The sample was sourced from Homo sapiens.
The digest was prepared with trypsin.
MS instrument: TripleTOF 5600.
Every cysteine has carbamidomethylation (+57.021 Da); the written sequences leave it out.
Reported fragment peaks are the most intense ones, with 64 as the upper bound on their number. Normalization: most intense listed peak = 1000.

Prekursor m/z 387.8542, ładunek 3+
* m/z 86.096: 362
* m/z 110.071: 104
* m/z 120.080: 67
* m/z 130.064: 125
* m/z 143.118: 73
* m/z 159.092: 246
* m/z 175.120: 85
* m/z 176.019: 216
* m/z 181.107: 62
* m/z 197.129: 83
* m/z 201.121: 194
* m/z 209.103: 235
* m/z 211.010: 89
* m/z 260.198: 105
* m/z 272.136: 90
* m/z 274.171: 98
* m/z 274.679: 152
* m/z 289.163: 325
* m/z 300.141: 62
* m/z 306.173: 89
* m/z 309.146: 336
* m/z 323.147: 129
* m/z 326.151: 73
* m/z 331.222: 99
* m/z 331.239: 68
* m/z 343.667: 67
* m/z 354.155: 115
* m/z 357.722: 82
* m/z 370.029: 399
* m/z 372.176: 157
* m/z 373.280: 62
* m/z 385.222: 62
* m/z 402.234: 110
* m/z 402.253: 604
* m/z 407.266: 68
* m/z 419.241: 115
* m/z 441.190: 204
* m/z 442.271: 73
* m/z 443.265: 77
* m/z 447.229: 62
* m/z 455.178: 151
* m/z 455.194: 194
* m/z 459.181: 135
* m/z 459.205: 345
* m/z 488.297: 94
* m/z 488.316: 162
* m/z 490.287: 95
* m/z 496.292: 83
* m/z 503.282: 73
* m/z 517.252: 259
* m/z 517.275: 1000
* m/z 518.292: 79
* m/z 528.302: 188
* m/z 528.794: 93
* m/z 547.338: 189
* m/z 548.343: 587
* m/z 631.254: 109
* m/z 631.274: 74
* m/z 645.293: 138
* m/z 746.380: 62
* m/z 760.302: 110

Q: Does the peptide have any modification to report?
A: Negative.

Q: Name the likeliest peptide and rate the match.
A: HAYSWDINR 0.99

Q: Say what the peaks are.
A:
m/z 175.120: y1 +R
m/z 289.163: y2 +N
m/z 402.253: y3 +I
m/z 517.275: y4 +D
m/z 209.103: b2 +HA
m/z 459.205: b4 +YS
m/z 323.147: b5 2+ +W
m/z 760.302: b6 +D
m/z 272.136: y2-NH3
m/z 385.222: y3-NH3
m/z 343.667: y5-NH3 2+
m/z 354.155: b3-H2O
m/z 441.190: b4-H2O
m/z 181.107: a2
m/z 86.096: L/I immonium
m/z 110.071: H immonium
m/z 159.092: W immonium